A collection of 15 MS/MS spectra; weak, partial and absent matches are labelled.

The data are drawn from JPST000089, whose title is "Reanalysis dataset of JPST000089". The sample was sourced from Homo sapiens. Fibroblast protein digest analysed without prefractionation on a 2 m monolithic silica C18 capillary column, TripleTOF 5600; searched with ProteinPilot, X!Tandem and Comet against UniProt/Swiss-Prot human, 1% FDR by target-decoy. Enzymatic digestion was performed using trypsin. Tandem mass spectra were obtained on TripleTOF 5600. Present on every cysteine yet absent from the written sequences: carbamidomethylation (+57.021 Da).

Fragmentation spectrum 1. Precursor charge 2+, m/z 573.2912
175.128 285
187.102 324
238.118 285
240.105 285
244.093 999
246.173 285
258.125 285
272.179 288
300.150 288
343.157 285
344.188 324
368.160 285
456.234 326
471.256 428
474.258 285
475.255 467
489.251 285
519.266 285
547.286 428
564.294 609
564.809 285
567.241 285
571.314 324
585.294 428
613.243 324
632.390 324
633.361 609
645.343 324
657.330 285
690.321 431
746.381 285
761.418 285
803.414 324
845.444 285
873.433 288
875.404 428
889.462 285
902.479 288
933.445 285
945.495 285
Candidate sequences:
1. DQVLSEPETK: moderate, 70%
Measured neutral mass: 1144.568 Da
Peak annotations: 244.093 (b2), 343.157 (b3), 474.258 (y4), 585.294 (y5-H2O), 690.321 (y6), 803.414 (y7), 902.479 (y8)

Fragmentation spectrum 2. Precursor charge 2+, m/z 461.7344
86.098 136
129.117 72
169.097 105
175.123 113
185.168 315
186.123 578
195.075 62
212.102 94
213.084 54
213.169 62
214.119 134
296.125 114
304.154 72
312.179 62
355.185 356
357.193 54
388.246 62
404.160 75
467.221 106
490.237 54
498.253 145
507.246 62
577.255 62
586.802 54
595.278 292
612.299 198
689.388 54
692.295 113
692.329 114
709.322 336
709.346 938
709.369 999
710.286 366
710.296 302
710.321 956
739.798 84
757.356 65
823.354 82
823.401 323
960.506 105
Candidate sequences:
1. VLDQYER: high, 85%
2. NVPNWHR: very low, 10%
Precursor mass error: -1.5 ppm
Matched intensity: 27%
Protein match: Ubiquitin-like modifier-activating enzyme ATG7 (ATG7, O95352)
Protein's organism: Homo sapiens
Measured neutral mass: 921.454 Da
Peak annotations, assuming the first: 86.098 (L/I immonium), 185.168 (a2), 467.221 (y3), 595.278 (y4), 692.295 (y5-H2O), 710.321 (y5), 823.401 (y6)

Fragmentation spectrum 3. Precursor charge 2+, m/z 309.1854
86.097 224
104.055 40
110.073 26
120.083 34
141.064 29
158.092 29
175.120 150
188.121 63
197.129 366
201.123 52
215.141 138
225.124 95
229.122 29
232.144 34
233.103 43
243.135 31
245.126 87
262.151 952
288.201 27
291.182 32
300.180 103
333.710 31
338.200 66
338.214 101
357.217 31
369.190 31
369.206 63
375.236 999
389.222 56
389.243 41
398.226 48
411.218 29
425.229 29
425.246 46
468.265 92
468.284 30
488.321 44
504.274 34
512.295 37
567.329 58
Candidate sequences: unknown
Measured neutral mass: 616.356 Da

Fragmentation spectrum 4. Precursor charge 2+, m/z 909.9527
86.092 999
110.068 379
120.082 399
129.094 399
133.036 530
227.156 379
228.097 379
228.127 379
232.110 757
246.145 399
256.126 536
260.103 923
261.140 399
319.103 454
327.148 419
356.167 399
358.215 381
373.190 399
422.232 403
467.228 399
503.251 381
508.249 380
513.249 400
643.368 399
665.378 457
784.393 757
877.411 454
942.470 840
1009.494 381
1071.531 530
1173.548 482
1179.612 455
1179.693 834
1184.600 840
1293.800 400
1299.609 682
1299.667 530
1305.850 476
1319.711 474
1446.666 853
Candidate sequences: unidentified
Measured neutral mass: 1817.891 Da

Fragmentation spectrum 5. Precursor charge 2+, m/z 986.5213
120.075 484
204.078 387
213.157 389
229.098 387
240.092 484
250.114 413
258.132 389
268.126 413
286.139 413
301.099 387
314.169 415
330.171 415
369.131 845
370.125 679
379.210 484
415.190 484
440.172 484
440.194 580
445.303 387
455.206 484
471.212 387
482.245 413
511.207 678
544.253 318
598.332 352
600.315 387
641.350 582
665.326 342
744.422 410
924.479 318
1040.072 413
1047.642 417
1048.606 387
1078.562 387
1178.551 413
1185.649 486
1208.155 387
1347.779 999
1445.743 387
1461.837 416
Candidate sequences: unknown
Measured neutral mass: 1971.028 Da

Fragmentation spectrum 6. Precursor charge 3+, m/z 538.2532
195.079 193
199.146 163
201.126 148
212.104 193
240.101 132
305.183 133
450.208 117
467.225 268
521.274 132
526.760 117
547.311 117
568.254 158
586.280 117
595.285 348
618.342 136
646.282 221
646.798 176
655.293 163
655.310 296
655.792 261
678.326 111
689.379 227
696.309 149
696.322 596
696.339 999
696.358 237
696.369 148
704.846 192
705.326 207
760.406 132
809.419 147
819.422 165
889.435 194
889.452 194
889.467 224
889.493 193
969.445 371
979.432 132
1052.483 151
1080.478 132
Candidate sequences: no peptide assigned
Measured neutral mass: 1611.738 Da

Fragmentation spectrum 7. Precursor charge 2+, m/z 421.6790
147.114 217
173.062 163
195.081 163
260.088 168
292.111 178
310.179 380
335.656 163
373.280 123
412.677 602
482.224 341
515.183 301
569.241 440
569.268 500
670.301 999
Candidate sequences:
1. GDTSGDYK: high, 90%
Precursor mass error: -2.3 ppm
Matched intensity: 77%
Protein match: Annexin A5 (ANXA5, P08758)
Protein's organism: Homo sapiens
Measured neutral mass: 841.343 Da
Peak annotations: 147.114 (y1), 260.088 (int(SGD)), 310.179 (y2), 335.656 (y6²⁺), 412.677 (p-H2O²⁺), 482.224 (y4), 515.183 (b6-H2O), 569.268 (y5), 670.301 (y6)

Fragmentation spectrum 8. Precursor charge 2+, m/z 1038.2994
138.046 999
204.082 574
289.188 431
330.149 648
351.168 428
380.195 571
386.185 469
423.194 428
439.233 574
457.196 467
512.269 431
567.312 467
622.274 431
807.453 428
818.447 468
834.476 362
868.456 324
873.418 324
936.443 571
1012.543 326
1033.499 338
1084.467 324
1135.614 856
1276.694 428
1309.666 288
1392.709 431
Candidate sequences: unassigned
Measured neutral mass: 2074.584 Da

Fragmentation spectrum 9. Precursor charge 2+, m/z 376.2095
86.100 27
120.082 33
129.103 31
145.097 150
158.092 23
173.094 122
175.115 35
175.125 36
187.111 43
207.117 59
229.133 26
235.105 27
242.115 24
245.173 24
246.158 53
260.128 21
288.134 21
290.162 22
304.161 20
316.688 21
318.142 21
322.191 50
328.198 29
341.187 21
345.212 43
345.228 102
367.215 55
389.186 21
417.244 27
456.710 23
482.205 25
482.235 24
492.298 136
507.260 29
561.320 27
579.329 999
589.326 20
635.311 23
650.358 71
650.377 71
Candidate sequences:
1. TASFVAR: high, 95%
Precursor mass error: +2.7 ppm
Matched intensity: 71%
Protein match: Splicing factor 3A subunit 1 (SF3A1, Q15459)
Protein's organism: Homo sapiens
Measured neutral mass: 750.404 Da
Peak annotations: 120.082 (F immonium), 145.097 (a2), 158.092 (y1-NH3), 173.094 (b2), 229.133 (y2-NH3), 242.115 (b3-H2O), 246.158 (y2), 260.128 (b3), 290.162 (y5²⁺), 316.688 (y6-H2O²⁺), 328.198 (y3-NH3), 345.228 (y3), 389.186 (b4-H2O), 492.298 (y4), 561.320 (y5-H2O), 579.329 (y5), 650.358 (y6)

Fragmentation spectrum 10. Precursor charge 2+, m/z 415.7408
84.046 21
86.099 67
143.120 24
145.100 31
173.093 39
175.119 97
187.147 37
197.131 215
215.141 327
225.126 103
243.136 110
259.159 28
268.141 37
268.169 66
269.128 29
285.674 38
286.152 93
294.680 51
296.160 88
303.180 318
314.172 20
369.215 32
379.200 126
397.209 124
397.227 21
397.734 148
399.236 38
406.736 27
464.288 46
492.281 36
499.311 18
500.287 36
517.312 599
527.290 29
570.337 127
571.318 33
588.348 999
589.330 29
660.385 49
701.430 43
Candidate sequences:
1. ELATLQR: moderate, 75%
Measured neutral mass: 829.467 Da
Peak annotations: 84.046 (E-H2O immonium), 86.099 (L/I immonium), 145.100 (int(AT-CO)), 173.093 (int(AT)), 175.119 (y1), 215.141 (a2), 225.126 (b2-H2O), 243.136 (b2), 259.159 (y4²⁺), 285.674 (y5-H2O²⁺), 286.152 (y2-NH3), 294.680 (y5²⁺), 296.160 (b3-H2O), 303.180 (y2), 314.172 (b3), 397.209 (b4-H2O), 399.236 (y3-NH3), 406.736 (p-H2O²⁺), 500.287 (y4-NH3), 517.312 (y4), 570.337 (y5-H2O), 571.318 (y5-NH3), 588.348 (y5), 701.430 (y6)

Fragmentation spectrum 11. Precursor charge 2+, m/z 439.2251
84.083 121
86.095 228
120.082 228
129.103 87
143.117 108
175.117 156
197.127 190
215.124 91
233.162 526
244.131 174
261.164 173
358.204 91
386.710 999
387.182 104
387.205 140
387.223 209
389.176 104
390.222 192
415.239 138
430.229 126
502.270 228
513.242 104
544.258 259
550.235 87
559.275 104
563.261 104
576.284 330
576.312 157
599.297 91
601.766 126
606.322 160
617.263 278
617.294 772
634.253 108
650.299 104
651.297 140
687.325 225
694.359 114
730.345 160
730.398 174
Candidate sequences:
1. FLDSGPNK: low, 55%
Measured neutral mass: 876.436 Da
Peak annotations: 86.095 (L/I immonium), 120.082 (F immonium), 129.103 (y1-H2O), 233.162 (a2), 244.131 (y2-NH3), 261.164 (b2), 358.204 (y3), 502.270 (y5), 617.294 (b6)

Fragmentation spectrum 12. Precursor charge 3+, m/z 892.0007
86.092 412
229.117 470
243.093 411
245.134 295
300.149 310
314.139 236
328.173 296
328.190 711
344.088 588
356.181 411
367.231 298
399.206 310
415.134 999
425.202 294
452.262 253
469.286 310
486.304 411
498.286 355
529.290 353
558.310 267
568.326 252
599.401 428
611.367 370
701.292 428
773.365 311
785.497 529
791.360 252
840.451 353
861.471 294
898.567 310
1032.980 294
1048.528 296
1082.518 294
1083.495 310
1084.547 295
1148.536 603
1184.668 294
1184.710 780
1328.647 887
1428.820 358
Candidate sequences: none found
Measured neutral mass: 2672.980 Da

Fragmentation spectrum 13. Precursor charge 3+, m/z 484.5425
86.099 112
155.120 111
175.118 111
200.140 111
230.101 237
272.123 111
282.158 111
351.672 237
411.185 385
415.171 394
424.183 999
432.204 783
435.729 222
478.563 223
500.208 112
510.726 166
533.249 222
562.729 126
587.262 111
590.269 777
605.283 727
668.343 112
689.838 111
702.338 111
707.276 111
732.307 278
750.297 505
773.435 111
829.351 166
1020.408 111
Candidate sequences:
1. GHPPSEPCGTPCR: very high, 98%
Precursor mass error: -1.7 ppm
Matched intensity: 57%
Protein match: Sphingomyelin phosphodiesterase (SMPD1, P17405)
Protein's organism: Homo sapiens
Measured neutral mass: 1450.606 Da
Peak annotations: 175.118 (y1), 411.185 (int(PPSE)), 415.171 (y3-NH3), 424.183 (y7²⁺), 432.204 (y3), 533.249 (y4), 587.262 (b6-H2O), 590.269 (y5), 750.297 (y6), 829.351 (y7-H2O), 1020.408 (b10)

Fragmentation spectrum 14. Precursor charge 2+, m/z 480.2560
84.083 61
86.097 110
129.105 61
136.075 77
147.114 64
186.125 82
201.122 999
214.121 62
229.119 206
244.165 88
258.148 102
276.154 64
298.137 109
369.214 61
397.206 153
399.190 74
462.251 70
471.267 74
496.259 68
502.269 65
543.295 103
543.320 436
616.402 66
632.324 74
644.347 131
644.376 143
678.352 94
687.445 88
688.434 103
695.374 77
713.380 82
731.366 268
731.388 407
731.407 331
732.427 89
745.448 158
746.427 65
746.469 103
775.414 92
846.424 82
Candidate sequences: unknown
Measured neutral mass: 958.497 Da

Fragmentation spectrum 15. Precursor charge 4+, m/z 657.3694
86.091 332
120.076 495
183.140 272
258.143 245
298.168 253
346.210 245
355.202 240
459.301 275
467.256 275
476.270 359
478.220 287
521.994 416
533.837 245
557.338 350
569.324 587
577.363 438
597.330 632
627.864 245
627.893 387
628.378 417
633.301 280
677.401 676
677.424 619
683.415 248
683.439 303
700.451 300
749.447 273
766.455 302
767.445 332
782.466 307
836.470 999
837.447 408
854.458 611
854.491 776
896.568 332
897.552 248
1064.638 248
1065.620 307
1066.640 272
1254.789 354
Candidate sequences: no reliable match
Measured neutral mass: 2625.448 Da